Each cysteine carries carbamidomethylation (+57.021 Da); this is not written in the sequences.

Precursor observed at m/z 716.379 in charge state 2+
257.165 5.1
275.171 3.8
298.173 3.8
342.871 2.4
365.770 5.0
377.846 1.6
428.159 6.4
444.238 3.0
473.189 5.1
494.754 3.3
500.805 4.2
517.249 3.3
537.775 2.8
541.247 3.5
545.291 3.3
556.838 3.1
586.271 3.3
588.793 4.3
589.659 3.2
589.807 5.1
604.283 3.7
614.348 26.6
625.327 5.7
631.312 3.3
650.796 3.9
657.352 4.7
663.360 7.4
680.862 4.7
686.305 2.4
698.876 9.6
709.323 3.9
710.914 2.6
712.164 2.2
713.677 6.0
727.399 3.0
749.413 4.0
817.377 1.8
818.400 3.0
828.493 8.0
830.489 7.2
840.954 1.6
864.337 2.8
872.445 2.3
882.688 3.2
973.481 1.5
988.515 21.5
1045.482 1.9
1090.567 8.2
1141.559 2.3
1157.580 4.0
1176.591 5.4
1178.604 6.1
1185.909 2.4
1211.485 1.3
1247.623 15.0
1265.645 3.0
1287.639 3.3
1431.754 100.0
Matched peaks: 275.171 -> y2; 444.238 -> b5; 494.754 -> y7++; 545.291 -> y8++; 586.271 -> b6-H2O; 588.793 -> y9++; 604.283 -> b6; 614.348 -> y5; 680.862 -> y11++; 818.400 -> b7; 828.493 -> y6; 988.515 -> y7; 1157.580 -> b10; 1176.591 -> y9; 1247.623 -> y10; 1431.754 -> p
Suggested sequence: ALASTCK[hydroxyisobutyryl]PELQK
Confidence in the match: 0.90
Modified residues: hydroxyisobutyrylation on K7
Formula: C61H106N16O21S
Theoretical neutral mass: 1430.7439 Da
Explained intensity: 57%
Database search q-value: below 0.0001
Protein's organism: Mus musculus
Order not shown by the fragments: P8-L10, Q11-K12

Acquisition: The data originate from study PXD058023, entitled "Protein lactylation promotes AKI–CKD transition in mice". The biological source of the sample is Mus musculus. Proteins were proteolysed with trypsin. The experiment used timsTOF Pro as its mass spectrometer. These are deconvoluted peaks, so an ion of higher charge, the precursor included, can appear at its 1+ m/z.